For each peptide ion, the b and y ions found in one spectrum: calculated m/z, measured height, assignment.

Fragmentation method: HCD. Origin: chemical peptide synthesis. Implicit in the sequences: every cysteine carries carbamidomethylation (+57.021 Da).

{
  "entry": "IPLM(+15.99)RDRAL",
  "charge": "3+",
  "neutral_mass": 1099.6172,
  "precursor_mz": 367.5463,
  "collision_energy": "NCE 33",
  "peaks": {"132.102": [12, "y1+"], "203.139": [5, "y2+"], "211.144": [30, "b2+"], "315.688": [14, "y5++"], "359.240": [45, "y3+"], "371.699": [5, "b6++"], "389.205": [32, "y6++"], "445.747": [68, "y7++"], "474.267": [21, "y4+"], "485.269": [11, "b8++"], "494.274": [100, "y8++"]}
}

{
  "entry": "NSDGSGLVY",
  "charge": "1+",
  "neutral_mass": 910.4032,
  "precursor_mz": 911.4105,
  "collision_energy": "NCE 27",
  "peaks": {"182.081": [1, "y1+"], "202.082": [14, "b2+"], "281.150": [14, "y2+"], "317.109": [12, "b3+"], "374.131": [10, "b4+"], "394.234": [2, "y3+"], "451.255": [2, "y4+"], "461.163": [16, "b5+"], "518.184": [28, "b6+"], "538.287": [2, "y5+"], "631.268": [100, "b7+"], "710.336": [7, "y7+"], "730.337": [63, "b8+"], "797.368": [7, "y8+"]}
}

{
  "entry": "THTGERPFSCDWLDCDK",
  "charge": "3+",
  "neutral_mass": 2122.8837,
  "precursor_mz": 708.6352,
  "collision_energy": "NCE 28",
  "peaks": {"147.113": [11, "y1+"], "239.114": [54, "b2+"], "262.140": [7, "y2+"], "340.162": [6, "b3+"], "422.170": [15, "y3+"], "537.197": [10, "y4+"], "644.772": [5, "b11++"], "650.281": [5, "y5+"], "737.812": [2, "b12++"], "799.840": [2, "y12++"], "836.361": [10, "y6+"], "851.868": [3, "b14++"], "892.872": [32, "y14++"], "943.396": [100, "y15++"], "989.396": [3, "b16++"], "1288.537": [2, "b11+"], "1345.519": [2, "y10+"], "1442.572": [4, "y11+"]}
}